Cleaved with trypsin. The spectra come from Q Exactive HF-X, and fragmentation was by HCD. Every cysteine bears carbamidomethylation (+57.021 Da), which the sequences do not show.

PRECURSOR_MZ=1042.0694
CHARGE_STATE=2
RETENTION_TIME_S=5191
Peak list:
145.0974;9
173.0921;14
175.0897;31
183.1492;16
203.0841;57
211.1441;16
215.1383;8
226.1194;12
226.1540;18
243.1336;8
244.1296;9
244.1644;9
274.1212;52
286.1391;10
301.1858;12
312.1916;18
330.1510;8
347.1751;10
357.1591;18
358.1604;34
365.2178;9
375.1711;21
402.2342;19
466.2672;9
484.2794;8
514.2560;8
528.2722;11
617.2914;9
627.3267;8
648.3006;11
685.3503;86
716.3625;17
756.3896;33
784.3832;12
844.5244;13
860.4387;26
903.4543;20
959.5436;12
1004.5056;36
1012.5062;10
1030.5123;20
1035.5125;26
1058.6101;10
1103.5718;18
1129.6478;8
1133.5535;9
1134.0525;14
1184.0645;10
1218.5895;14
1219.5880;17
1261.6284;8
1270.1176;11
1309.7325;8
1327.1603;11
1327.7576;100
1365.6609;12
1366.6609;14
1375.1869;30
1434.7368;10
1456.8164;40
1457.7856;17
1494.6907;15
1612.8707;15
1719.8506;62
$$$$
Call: LEDLGVEPTAVDTAAITVLR
Reliability: confident
Mods: none
Formula: C91H155N23O32
Precursor mass error: +1.6 ppm
Bonds covered: 10 of 19
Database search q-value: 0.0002
Neutral mass: 2082.124 Da
Assigned peaks:
844.5244 → y(8)
959.5436 → y(9) +D
1058.6101 → y(10) +V
1129.6478 → y(11) +A
1327.7576 → y(13) +PT
1456.8164 → y(14) +E
1612.8707 → y(16) +GV
243.1336 → b(2) +LE
358.1604 → b(3) +D
528.2722 → b(5) +LG
627.3267 → b(6) +V
756.3896 → b(7) +E
1309.7325 → y(13)-H2O
215.1383 → a(2)
226.1194 → int. TAA-H2O
244.1296 → int. TAA
286.1391 → int. DLG